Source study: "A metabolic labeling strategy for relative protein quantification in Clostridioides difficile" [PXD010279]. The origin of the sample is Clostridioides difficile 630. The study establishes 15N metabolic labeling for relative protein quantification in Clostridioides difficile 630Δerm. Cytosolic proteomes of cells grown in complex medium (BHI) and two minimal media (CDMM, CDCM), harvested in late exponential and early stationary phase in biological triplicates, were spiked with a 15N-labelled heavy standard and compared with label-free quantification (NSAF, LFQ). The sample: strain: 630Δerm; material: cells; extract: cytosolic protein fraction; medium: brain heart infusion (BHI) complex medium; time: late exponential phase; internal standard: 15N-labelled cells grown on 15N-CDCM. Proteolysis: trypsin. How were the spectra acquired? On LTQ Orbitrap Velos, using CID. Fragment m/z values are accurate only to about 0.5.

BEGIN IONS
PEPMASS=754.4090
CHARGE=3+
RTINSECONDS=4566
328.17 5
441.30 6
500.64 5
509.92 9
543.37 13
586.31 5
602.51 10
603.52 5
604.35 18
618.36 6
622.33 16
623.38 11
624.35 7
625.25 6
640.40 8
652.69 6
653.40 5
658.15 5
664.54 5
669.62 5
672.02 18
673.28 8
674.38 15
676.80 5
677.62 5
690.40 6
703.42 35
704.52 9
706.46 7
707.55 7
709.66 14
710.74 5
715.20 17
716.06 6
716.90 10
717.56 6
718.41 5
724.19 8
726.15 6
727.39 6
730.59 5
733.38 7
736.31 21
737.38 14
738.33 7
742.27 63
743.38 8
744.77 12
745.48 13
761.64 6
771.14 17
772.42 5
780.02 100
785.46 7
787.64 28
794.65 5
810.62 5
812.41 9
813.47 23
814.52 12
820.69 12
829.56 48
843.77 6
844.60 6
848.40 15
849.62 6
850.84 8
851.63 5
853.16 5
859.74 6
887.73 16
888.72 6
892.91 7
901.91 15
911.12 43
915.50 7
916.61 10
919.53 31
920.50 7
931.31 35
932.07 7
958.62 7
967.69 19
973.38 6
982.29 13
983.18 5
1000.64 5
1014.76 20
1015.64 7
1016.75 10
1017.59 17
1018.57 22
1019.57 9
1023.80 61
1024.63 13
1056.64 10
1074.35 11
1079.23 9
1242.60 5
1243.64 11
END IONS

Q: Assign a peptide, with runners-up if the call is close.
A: IDVLYVPTDNLVASSMPIVSK
Confidence: 99%

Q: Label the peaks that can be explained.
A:
328.17	b3
441.30	b4
509.92	y10^2
543.37	y5
586.31	b5-H2O
604.35	b5
622.33	b11^2
672.02	b12^2 or y13-H2O^2
674.38	y6
703.42	b6
704.52	b6 isotope
780.02	y15^2
829.56	y16^2
848.40	y8
911.12	y17^2
919.53	y9
920.50	y9 isotope
967.69	y18^2
1014.76	b19^2
1018.57	y10
1019.57	y10 isotope
1243.64	b11

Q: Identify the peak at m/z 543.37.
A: m/z 543.37 is due to y5, that is, the last 5 residues (PIVSK), charge 1+.

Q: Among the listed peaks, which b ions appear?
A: b3, b4, b5, b6, b11 and b19.

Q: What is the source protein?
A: ABC-type transport system, sugar-family extracellular solute-binding protein (CD630_08730, Q18A65), residues 230 to 250.

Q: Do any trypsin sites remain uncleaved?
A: No missed sites.